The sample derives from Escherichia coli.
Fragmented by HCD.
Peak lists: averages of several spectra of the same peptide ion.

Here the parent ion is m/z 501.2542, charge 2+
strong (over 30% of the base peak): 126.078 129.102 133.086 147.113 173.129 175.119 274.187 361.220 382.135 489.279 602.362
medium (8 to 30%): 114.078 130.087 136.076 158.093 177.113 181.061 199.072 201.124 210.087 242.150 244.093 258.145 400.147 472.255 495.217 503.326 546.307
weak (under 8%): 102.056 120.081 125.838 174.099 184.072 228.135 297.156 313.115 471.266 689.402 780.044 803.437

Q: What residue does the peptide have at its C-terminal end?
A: Arginine (R)

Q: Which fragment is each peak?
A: y1 +R at 175.119, y2 +V at 274.187, y3 +S at 361.220, y4 +Q at 489.279, y5 +L at 602.362, y6 +S at 689.402, y8 +GG at 803.437, b2 +Q(pyro)S at 199.072, b4 +GG at 313.115, b5 +S at 400.147, y1-NH3 at 158.093, y4-H2O at 471.266, y4-NH3 at 472.255, b2-H2O at 181.061, b5-H2O at 382.135, b6-H2O at 495.217, internal SL-CO at 173.129, internal SL at 201.124, internal LQ at 242.150, internal GSL at 258.145

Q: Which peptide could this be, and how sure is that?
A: Q(pyro)SGGSLQSVR, 99%